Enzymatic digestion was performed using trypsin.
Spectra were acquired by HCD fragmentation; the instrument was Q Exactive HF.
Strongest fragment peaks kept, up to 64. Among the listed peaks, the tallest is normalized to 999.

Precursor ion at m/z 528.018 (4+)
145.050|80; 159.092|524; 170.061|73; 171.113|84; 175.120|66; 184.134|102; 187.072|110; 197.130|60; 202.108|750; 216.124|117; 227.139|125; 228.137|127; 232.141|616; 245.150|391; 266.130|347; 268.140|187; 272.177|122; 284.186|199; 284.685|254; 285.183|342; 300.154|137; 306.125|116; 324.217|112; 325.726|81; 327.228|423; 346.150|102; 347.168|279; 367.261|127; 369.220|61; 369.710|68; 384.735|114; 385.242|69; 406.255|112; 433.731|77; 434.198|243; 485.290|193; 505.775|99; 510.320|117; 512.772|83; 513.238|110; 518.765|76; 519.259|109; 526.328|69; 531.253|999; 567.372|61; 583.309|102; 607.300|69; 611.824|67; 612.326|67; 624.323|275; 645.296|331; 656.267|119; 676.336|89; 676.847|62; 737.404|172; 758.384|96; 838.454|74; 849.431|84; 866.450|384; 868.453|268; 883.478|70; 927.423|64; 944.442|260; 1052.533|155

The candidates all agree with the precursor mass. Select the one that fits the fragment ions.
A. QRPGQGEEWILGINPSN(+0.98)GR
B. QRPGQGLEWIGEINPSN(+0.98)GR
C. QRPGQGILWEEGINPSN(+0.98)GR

Option B. Ion types: b and y; matched: 10 for A, 17 for B and 13 for C.

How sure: high
Ions assigned: imm W = 159.092; internal-GL = 171.113; y1 = 175.120; internal-GE = 187.072; y2 = 232.141; y5^2 = 266.130; b2-NH3 = 268.140; internal-GLE = 300.154; y3 = 347.168; b8^2 = 433.731; y4 = 434.198; y5-H2O = 513.238; y5 = 531.253; b10^2 = 583.309; b6-NH3 = 607.300; b11^2 = 611.824; b11^2 M+1 = 612.326; b6 = 624.323; y6 = 645.296; b12^2 = 676.336; b7 = 737.404; y7 = 758.384; a8 = 838.454; b8-NH3 = 849.431; b8 = 866.450; y9-NH3 = 927.423; y9 = 944.442; b9 = 1052.533